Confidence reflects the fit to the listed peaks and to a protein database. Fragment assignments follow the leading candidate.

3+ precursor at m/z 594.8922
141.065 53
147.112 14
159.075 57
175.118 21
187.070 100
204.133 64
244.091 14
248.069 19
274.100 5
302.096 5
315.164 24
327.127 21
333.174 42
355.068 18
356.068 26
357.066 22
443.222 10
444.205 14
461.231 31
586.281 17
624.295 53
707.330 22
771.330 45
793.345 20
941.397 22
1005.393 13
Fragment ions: 147.112 [y1], 159.075 [a2], 187.070 [b2], 204.133 [y2], 244.091 [b3], 248.069 [SC[+57.0215] internal], 274.100 [GES internal], 302.096 [DGE internal], 315.164 [y3-H2O], 333.174 [y3], 443.222 [y4-H2O], 444.205 [y4-NH3], 461.231 [y4], 624.295 [y5], 707.330 [y6-CH4SO], 771.330 [y6], 941.397 [y8-CH4SO], 1005.393 [y8]
Peptide: ADGESC[+57.0215]SASM[+15.9949]M[+15.9949]YQEGK (prob. 0.99)
Calculated mass: 1781.6543 Da
Precursor error: +0.3 ppm
Intensity explained: 74%
From protein: Antithrombin-III (SERPINC1, P01008)
Residues: 274-289
Precursor neutral mass: 1781.655 Da
Residues the ladder does not order: A1-D2, E4-A8, S9-M10

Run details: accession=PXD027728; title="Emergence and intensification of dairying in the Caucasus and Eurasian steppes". Source organism: Homo sapiens. The study examines ancient dental calculus proteomes from 45 individuals spanning the Neolithic to Greco-Roman periods in the Pontic-Caspian steppe and neighbouring regions. The aim is to trace the emergence and intensification of dairying among early steppe pastoralists, with extraction blanks processed alongside the samples. Conditions of this sample: material: dental calculus. Proteolysis was carried out with trypsin. MS used: Q Exactive.